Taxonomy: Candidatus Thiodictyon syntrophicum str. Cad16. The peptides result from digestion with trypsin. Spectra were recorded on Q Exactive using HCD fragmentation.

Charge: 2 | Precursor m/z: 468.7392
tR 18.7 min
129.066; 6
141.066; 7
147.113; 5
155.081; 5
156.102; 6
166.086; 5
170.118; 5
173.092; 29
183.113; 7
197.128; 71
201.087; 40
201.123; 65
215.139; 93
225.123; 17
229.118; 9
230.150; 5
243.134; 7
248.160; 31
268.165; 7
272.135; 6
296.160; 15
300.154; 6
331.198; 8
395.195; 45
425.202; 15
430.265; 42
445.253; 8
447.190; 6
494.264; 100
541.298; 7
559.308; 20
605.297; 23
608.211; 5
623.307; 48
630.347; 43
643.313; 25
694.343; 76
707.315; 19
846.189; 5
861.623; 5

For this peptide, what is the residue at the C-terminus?
It is lysine (K).

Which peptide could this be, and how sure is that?
ELAEVM(+15.99)TK
Assignment confidence: very strong

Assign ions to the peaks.
147.113 y1 | 173.092 internal AE-CO | 201.087 internal AE | 201.123 internal EV-CO | 215.139 a2 | 225.123 b2-H2O | 229.118 internal EV | 230.150 y2-H2O | 243.134 b2 | 248.160 y2 | 296.160 b3-H2O | 300.154 internal AEV | 331.198 y3-CH4SO | 395.195 y3 | 425.202 b4-H2O | 430.265 y4-CH4SO | 447.190 internal AEVM(+15.99) | 494.264 y4 | 559.308 y5-CH4SO | 605.297 y5-H2O | 623.307 y5 | 630.347 y6-CH4SO | 694.343 y6

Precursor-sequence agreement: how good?
Taking 468.7390 as the calculated m/z, the error equals +0.5 ppm.

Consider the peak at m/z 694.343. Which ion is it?
What appears at m/z 694.343 is y6, namely the last 6 residues (AEVMTK), charge 1+.